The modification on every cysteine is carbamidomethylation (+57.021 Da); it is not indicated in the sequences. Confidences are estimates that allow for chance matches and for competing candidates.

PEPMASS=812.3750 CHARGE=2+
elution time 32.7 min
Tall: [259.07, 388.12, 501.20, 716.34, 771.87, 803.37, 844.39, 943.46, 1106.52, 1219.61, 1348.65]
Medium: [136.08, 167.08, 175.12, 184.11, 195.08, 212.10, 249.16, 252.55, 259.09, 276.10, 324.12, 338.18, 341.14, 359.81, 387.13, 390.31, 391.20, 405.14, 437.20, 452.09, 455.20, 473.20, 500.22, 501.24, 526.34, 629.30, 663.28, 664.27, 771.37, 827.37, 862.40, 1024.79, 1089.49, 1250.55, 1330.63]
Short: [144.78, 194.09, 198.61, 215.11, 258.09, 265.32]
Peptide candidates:
- QM(+15.99)ELYVQSQYYR (confidence 99%)
PTMs: oxidation on M2 | Calculated mass: 1622.7399 Da | Share of listed intensity explained: 78% | Bonds covered: 10 of 11 | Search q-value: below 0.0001 | Source protein: Hypothetical lipoprotein (Fjoh_4082, A5FCI3) | Location: 396-407 | Taxon: Flavobacterium johnsoniae
Annotation: Y immonium (136.08) | y1+ (175.12) | b2-CH4SO+ (212.10) | b2-H2O+ (258.09) | b2-NH3+ (259.07) | b2+ (276.10) | y2+ (338.18) | b3-CH4SO+ (341.14) | b3-H2O+ (387.13) | b3-NH3+ (388.12) | int YVQ (391.20) | b3+ (405.14) | int QYY (455.20) | b4-H2O+ (500.22) | b4-NH3+ (501.20) | y3+ (501.24) | y4+ (629.30) | b5-H2O+ (663.28) | b5-NH3+ (664.27) | y5+ (716.34) | p-H2O++ (803.37) | y6-NH3+ (827.37) | y6+ (844.39) | y7+ (943.46) | y8-NH3+ (1089.49) | y8+ (1106.52) | y9+ (1219.61) | y10-H2O+ (1330.63) | y10+ (1348.65)

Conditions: Sample species: Flavobacterium johnsoniae UW101. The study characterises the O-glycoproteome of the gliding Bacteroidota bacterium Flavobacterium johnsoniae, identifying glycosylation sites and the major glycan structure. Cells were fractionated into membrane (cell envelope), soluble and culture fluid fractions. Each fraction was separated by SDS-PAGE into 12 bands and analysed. Sample details: strain: UW101; extract: SDS-PAGE gel bands, trypsin digest. Digestion enzyme: trypsin. Acquisition instrument: Orbitrap Fusion Lumos.